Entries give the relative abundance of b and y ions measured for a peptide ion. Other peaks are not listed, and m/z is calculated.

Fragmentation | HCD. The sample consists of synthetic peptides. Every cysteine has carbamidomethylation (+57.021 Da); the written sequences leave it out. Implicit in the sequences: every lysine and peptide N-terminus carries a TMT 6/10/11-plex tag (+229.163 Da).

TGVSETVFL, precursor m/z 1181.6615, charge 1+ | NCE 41
m=279.170 i=3 y2
m=331.218 i=50 b1
m=388.239 i=100 b2
m=487.308 i=60 b3
m=574.340 i=51 b4
m=703.382 i=68 b5
m=804.430 i=31 b6

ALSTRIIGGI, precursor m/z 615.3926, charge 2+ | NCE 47
m=132.102 i=37 y1
m=189.123 i=29 y2
m=246.145 i=19 y3
m=301.207 i=100 b1
m=359.229 i=6 y4
m=379.740 i=71 b5++
m=414.291 i=86 b2
m=436.282 i=6 b6++
m=472.313 i=1 y5
m=492.824 i=3 b7++
m=501.323 i=77 b3
m=521.335 i=3 b8++
m=549.845 i=1 b9++
m=602.371 i=32 b4
m=628.414 i=8 y6
m=729.462 i=6 y7
m=758.472 i=1 b5
m=816.494 i=23 y8
m=929.578 i=10 y9

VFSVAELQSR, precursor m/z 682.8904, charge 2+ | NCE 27
m=329.239 i=67 b1
m=503.294 i=67 y4
m=862.487 i=67 b6
m=889.474 i=33 y8
m=1036.542 i=100 y9